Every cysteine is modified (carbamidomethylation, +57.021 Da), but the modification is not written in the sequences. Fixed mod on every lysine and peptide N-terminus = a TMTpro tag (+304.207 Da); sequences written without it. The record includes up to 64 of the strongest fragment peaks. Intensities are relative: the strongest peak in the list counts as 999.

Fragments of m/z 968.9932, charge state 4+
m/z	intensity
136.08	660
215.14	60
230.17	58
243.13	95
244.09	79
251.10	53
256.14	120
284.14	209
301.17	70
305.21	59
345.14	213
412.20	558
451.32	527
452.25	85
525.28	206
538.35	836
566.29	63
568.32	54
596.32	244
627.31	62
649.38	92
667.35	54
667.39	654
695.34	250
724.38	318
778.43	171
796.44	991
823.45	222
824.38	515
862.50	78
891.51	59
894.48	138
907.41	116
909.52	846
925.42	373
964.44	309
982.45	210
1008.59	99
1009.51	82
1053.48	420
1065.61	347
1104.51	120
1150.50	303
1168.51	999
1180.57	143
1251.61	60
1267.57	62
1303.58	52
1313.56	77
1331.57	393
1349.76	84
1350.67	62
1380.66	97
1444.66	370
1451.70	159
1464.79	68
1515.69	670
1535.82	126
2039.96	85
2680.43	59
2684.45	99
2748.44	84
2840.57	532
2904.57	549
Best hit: M[Oxidation]NEETGADYLAPWQLAQVADGGGLGVIEESK (99%)
Mods: oxidation on M1; Molecular formula: C157[13C]14H268N38[15N]4O57S; Calculated mass: 3871.9435 Da; Precursor mass error: +0.0 ppm; Intensity explained: 85%; Measured neutral mass: 3871.944 Da; Residues the ladder does not order: P12-L15, A16-V18, G21-L24
Annotated peaks:
b8: 1168.51
y4: 796.44
y5: 909.52
y2: 538.35
b11: 1515.69
imm(Y): 136.08
y3: 667.39
internal-PWQ: 412.20
y1: 451.32
b4: 824.38
b7: 1053.48
b9: 1331.57
b5: 925.42
b10: 1444.66
y7: 1065.61
y12-NH3²⁺: 724.38
b6-H2O: 964.44
b8-H2O: 1150.50
b3: 695.34
internal-PWQLA: 596.32
internal-TGAD: 345.14
b6: 982.45
internal-PW: 284.14
internal-PWQL: 525.28
y4-H2O: 778.43
b11-CH4SO: 1451.70
y13: 1535.82
internal-PW-CO: 256.14
b8-CH4SO: 1104.51
b5-H2O: 907.41
y6: 1008.59
b10-CH4SO: 1380.66
internal-IE: 243.13
y3-H2O: 649.38
b1: 452.25
b15: 2039.96
y11: 1349.76
internal-NE: 244.09
b9-H2O: 1313.56
y12: 1464.79
b2: 566.29
b9-CH4SO: 1267.57
internal-IE-CO: 215.14
intact tag: 305.21
y5-H2O: 891.51
a9: 1303.58

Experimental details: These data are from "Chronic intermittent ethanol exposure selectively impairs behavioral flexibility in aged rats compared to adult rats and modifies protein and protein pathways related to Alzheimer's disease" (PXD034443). The sample is from Rattus norvegicus. Sample conditions: material: hippocampus; time: aged (70 weeks old at start); tmt mix: ethanol gavage and water gavage rats; fraction: 19. Protease: trypsin. MS used: Q Exactive HF.